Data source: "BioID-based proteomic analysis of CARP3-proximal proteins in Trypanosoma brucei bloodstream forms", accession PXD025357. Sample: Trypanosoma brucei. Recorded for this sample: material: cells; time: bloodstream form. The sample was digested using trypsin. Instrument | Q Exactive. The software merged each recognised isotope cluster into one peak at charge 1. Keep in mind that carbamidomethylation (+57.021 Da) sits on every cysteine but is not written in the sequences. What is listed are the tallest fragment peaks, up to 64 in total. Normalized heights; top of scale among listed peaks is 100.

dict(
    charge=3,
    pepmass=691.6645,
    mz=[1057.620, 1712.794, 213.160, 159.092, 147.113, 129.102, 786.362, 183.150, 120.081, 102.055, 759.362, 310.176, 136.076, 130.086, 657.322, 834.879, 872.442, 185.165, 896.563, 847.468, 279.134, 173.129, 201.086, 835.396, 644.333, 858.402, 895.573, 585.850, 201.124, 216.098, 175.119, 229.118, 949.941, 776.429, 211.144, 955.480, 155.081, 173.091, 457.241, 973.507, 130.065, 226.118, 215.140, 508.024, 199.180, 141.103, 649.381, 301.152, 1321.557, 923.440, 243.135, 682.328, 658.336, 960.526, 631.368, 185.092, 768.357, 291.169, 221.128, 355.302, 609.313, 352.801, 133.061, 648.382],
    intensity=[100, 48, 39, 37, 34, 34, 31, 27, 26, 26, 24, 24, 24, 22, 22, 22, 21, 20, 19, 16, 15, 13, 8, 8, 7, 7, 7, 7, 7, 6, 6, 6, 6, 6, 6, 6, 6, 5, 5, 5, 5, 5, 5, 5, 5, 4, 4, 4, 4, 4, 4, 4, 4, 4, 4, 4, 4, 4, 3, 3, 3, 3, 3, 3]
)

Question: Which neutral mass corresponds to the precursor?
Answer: The calculation (m/z − 1.00728) × 3 returns 2071.972 Da.

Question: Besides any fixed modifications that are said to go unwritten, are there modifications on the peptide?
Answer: None to report.

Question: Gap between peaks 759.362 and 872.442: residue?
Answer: Subtraction gives 113.080, which matches the residue mass of leucine or isoleucine (L/I) (113.084).

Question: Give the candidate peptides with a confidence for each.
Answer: KTDWLDLTNEAEAEFYK
Reliability: 99%

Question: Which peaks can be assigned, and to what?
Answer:
m/z 102.055: immonium E
m/z 120.081: immonium F
m/z 129.102: y1-H2O+
m/z 130.086: y1-NH3+
m/z 136.076: immonium Y
m/z 147.113: y1+
m/z 159.092: immonium W
m/z 173.091: b3++
m/z 310.176: y2+
m/z 457.241: y3+
m/z 644.333: b5+
m/z 657.322: y5+
m/z 759.362: b6+
m/z 768.357: y6-H2O+
m/z 786.362: y6+
m/z 872.442: b7+
m/z 955.480: b8-H2O+
m/z 973.507: b8+